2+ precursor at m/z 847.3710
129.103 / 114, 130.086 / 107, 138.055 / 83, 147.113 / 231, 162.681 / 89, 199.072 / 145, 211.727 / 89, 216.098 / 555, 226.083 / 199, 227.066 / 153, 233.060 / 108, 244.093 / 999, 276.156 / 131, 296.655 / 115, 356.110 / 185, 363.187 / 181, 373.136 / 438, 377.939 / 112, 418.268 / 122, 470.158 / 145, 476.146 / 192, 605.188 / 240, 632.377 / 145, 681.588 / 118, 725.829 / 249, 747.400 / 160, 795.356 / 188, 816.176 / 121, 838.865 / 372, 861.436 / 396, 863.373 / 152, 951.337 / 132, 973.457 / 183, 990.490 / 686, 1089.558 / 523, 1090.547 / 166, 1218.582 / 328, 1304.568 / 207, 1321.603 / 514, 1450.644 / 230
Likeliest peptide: NEECEVENDRISEK (prob. 0.99)
Modifications: none; Formula: C66H108N20O30S; Error: +0.8 ppm; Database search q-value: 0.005; Measured neutral mass: 1692.727 Da; Order not shown by the fragments: N1-E2, R10-I11
Fragment annotation:
129.103 / 114 "y1-H2O", 130.086 / 107 "y1-NH3", 138.055 / 83 "?", 147.113 / 231 "y1", 162.681 / 89 "?", 199.072 / 145 "?", 211.727 / 89 "?", 216.098 / 555 "a2", 226.083 / 199 "b2-H2O", 227.066 / 153 "b2-NH3", 233.060 / 108 "internal EC", 244.093 / 999 "b2", 276.156 / 131 "y2", 296.655 / 115 "?", 356.110 / 185 "b3-NH3", 363.187 / 181 "y3", 373.136 / 438 "b3", 377.939 / 112 "?", 418.268 / 122 "?", 470.158 / 145 "?", 476.146 / 192 "b4", 605.188 / 240 "b5", 632.377 / 145 "y5", 681.588 / 118 "?", 725.829 / 249 "y12++", 747.400 / 160 "y6", 795.356 / 188 "?", 816.176 / 121 "?", 838.865 / 372 "precursor-NH3++", 861.436 / 396 "y7", 863.373 / 152 "?", 951.337 / 132 "?", 973.457 / 183 "y8-NH3", 990.490 / 686 "y8", 1089.558 / 523 "y9", 1090.547 / 166 "?", 1218.582 / 328 "y10", 1304.568 / 207 "y11-NH3", 1321.603 / 514 "y11", 1450.644 / 230 "y12"

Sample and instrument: Enzymatic digestion was performed using trypsin. Note that fragmentation was by HCD.